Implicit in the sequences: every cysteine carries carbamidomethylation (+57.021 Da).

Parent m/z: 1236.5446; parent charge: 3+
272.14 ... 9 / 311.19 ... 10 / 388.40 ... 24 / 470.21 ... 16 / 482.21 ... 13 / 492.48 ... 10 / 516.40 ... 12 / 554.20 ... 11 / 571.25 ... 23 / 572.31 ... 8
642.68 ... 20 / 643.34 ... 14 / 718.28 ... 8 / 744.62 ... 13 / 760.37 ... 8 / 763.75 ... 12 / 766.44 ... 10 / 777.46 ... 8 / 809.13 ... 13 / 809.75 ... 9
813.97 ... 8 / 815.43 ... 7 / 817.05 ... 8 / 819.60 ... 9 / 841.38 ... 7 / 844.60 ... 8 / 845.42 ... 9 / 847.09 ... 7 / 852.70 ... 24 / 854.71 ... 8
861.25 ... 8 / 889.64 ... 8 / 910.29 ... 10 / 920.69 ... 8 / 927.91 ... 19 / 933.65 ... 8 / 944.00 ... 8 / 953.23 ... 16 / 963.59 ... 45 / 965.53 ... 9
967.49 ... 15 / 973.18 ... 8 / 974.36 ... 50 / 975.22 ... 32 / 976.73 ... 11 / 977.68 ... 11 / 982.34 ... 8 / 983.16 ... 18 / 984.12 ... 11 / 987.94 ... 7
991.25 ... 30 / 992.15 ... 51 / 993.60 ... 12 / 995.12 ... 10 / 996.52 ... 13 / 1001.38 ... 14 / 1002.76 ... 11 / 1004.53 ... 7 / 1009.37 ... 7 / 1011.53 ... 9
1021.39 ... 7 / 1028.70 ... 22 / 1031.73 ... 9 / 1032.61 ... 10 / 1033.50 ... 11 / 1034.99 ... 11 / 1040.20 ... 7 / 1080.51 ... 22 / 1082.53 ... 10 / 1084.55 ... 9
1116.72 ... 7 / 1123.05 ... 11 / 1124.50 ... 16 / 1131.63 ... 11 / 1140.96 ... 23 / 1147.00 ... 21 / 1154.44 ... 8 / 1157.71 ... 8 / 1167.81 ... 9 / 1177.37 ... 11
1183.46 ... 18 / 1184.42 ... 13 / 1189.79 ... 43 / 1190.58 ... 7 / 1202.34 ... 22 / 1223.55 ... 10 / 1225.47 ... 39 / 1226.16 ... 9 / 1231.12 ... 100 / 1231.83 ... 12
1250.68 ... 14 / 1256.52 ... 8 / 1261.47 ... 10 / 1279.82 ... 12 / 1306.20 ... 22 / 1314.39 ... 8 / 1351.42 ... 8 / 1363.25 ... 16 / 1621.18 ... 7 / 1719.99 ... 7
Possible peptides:
1. AAQAQTGPEEDSGSSEEESDSEEEAETLAQVKPSGK [probable]
PTMs: none; Molecular formula: C148H235N41O70; Calculated mass: 3706.6089 Da; Explained intensity: 17%; Source protein: Treacle protein (TCOF1, Q13428); Residues: 857-892; Precursor neutral mass: 3706.612 Da; Residues whose order the peaks leave open: A1-A4, G7-E10, D11-E18, S19-A25, T27-V31, P33-K36
Assigned peaks: 388.40 y4; 516.40 y5 +K; 1028.70 y10; 1157.71 y11 +E; 953.23 y18 2+; 1363.25 y26 2+; 1123.05 y32 3+; 470.21 b5; 571.25 b6 +T; 1011.53 y10-NH3; 554.20 b6-NH3; 965.53 b10-H2O; 1225.47 b13-NH3; 1080.51 b11-H2O or y31 3+; 572.31 b6 13C

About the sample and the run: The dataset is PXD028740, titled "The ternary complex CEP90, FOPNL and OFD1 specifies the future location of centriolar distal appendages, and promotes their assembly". Derived from Homo sapiens. Recorded for this sample: strain: HEK293 Flp-In T-REx; material: centrosome-nucleus complexes; extract: streptavidin pull-down (BioID). Protease for the digest: trypsin. Note that the data were acquired on Orbitrap Fusion with CID fragmentation. Fragment tolerance: 0.5 m/z.